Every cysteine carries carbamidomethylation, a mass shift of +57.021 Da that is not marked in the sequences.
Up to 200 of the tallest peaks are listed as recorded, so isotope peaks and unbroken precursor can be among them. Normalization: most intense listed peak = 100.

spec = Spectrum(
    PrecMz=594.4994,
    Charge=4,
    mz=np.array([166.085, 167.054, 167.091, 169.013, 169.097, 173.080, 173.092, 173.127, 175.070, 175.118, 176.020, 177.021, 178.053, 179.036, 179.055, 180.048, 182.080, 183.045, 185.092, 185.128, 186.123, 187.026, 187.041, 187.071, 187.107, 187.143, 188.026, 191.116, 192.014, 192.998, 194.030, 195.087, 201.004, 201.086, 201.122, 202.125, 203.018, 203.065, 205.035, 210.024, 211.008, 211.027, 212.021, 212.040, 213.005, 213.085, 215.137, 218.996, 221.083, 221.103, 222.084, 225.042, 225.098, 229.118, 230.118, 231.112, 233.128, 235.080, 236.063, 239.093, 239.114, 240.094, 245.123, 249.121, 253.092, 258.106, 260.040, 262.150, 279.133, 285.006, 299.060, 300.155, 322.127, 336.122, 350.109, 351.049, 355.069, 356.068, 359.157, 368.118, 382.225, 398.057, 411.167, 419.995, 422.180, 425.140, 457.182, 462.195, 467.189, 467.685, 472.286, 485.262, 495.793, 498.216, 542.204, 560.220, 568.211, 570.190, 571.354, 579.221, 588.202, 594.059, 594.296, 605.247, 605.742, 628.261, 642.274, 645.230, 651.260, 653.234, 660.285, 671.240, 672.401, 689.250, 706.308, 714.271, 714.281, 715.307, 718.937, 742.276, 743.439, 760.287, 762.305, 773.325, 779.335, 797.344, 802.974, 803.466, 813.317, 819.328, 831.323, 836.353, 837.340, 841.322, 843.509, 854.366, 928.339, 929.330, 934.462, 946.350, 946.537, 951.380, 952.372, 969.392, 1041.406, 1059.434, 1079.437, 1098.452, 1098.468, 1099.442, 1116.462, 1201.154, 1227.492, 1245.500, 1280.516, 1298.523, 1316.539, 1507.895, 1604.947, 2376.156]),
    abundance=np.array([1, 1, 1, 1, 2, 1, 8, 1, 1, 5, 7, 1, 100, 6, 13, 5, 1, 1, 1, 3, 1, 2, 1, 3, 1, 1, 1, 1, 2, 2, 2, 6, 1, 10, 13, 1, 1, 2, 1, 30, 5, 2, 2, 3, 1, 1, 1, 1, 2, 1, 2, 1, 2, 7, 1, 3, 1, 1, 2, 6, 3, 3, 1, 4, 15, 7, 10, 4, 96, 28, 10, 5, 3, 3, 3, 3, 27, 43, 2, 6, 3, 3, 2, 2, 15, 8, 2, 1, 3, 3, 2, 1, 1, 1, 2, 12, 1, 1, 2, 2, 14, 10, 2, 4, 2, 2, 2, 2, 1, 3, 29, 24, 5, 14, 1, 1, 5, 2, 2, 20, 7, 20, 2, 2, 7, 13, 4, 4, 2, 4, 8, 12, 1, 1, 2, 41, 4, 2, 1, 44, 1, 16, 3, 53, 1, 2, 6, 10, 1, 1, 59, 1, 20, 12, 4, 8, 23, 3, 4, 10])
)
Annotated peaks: 175.118 y1 +R, 262.150 y2 +S, 422.180 y3 +C, 660.285 y5 +TH, 797.344 y6 +H, 854.366 y7 +G, 969.392 y8 +N[Deamidated], 1116.462 y9 +F, 1245.500 y10 +E, 1316.539 y11 +A, 253.092 b2 +DH, 368.118 b3 +D, 425.140 b4 +G, 588.202 b5 +Y, 689.250 b6 +T, 760.287 b7 +A, 831.323 b8 +A, 946.350 b9 +D, 1059.434 b10 +L, 245.123 y2-NH3, 642.274 y5-H2O, 779.335 y6-H2O, 836.353 y7-H2O, 837.340 y7-NH3, 951.380 y8-H2O, 952.372 y8-NH3, 1098.452 y9-H2O, 1099.442 y9-NH3, 1227.492 y10-H2O, 1298.523 y11-H2O, 706.308 y12-H2O(2+), 235.080 b2-H2O, 350.109 b3-H2O, 570.190 b5-H2O, 671.240 b6-H2O, 336.122 b6-H2O(2+), 742.276 b7-H2O, 813.317 b8-H2O, 928.339 b9-H2O, 225.098 a2, 167.091 GH-CO internal, 173.092 TA internal, 185.128 LA internal, 187.071 AD internal, 195.087 GH internal, 201.086 AE internal, 201.122 DL-CO internal, 221.103 HT-H2O internal, 229.118 DL internal, 239.114 HT internal, 258.106 AAD internal, 300.155 ADL internal, 359.157 TAAD internal, 457.182 FN[Deamidated]GH internal, 202.125 DL-CO internal 13C
Candidates: {"DHDGYTAADLAEFN[Deamidated]GHTHCSR": 0.98}
Theoretical neutral mass: 2373.9669 Da
Backbone bonds with an ion: 18 of 20
Source protein: Espin (Espn, Q9ET47)
Protein's organism: Mus musculus

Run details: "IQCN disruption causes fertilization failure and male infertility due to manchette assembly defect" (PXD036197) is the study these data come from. Sample species: Mus musculus. The study examines how loss of the IQ-motif protein IQCN causes sperm head defects and fertilization failure. Calmodulin was immunoprecipitated from testes of wild-type and Iqcn knockout mice (two per group) and co-precipitated proteins were quantified label-free by LC-MS to find calmodulin-binding proteins altered by IQCN loss. Sample details: strain: C57BL/6J; material: testis; time: 8 weeks of age; extract: calmodulin immunoprecipitation eluate. Protein digestion was performed with trypsin. Measured on Q Exactive HF. These are deconvoluted peaks, so an ion of higher charge, the precursor included, can appear at its 1+ m/z.